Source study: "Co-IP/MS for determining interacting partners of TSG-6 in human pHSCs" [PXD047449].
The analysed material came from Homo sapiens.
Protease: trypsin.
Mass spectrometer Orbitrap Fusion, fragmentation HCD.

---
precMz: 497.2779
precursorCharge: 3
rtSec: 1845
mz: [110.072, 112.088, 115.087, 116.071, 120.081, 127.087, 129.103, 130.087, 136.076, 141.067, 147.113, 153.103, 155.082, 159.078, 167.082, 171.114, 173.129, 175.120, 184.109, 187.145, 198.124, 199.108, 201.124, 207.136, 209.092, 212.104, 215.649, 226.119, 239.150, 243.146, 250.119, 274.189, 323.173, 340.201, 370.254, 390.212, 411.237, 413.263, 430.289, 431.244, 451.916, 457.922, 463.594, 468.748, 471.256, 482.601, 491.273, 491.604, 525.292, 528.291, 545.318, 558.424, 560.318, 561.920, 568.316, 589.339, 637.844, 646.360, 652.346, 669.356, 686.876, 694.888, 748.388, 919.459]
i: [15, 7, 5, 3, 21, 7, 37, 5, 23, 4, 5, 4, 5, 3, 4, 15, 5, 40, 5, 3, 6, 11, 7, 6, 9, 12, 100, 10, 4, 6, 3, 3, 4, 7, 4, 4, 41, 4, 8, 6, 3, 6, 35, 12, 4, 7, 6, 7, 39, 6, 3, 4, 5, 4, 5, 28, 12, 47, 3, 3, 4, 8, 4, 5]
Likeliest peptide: TPNKIDLYDVRR
How sure: firm, 99%
Elemental formula: C65H108N20O20
Order not fixed by the main ion series: L7-Y8, V10-R11
Peak assignments: 112.088 (immonium R-NH3) | 136.076 (immonium Y) | 171.114 (a_2) | 175.120 (y_1) | 184.109 (PN-CO internal) | 199.108 (b_2) | 207.136 (y_3-NH3²⁺) | 212.104 (PN internal) | 215.649 (y_3²⁺) | 243.146 (NK internal) | 340.201 (PNK internal) | 411.237 (y_6²⁺) | 413.263 (y_3-NH3) | 430.289 (y_3) | 431.244 (y_10³⁺) | 463.594 (y_11³⁺) | 468.748 (y_7²⁺) | 471.256 (NKID internal) | 491.273 (prec-H2O³⁺) | 491.604 (prec-NH3³⁺) | 525.292 (y_8²⁺) | 528.291 (y_4-NH3) | 545.318 (y_4) | 589.339 (y_9²⁺) | 637.844 (y_10-NH3²⁺) | 646.360 (y_10²⁺) | 669.356 (b_6) | 694.888 (y_11²⁺) | 919.459 (y_7-NH3)